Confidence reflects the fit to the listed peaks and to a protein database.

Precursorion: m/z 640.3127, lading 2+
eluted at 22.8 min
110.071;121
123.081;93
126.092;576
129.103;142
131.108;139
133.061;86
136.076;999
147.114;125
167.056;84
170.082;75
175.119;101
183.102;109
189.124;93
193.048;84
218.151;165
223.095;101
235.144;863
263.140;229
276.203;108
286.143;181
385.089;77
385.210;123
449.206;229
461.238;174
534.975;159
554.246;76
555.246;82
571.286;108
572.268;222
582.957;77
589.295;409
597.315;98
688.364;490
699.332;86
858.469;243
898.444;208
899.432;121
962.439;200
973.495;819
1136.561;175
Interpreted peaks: 147.114 (y1 +K), 218.151 (y2 +A), 461.238 (y4 +NE), 589.295 (y5 +Q), 688.364 (y6 +V), 263.140 (b2 +VY), 129.103 (y1-H2O), 571.286 (y5-H2O), 572.268 (y5-NH3), 286.143 (y5-H2O²⁺), 235.144 (a2), 136.076 (Y immonium)
Peptide: VYDK(mal)VQNEAK
Reliability: secure
Mods: malonylation on K4; Molecular formula: C55H86N14O21; Bond coverage: 6 of 9; Observed mass: 1278.611 Da

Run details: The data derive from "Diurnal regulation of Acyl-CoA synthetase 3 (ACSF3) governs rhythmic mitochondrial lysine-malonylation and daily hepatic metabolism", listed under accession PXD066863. Sample organism: Mus musculus. Experimental condition: material: liver; genotype: Acsf3 knockdown (sh-Acsf3); time: 21 hour; extract: anti-malonyl-lysine antibody enrichment; spike-in: heavy SILAC liver reference mix. Digestion protease: trypsin. Mass spectrometer: Orbitrap Exploris 480. Fragmentation method: HCD.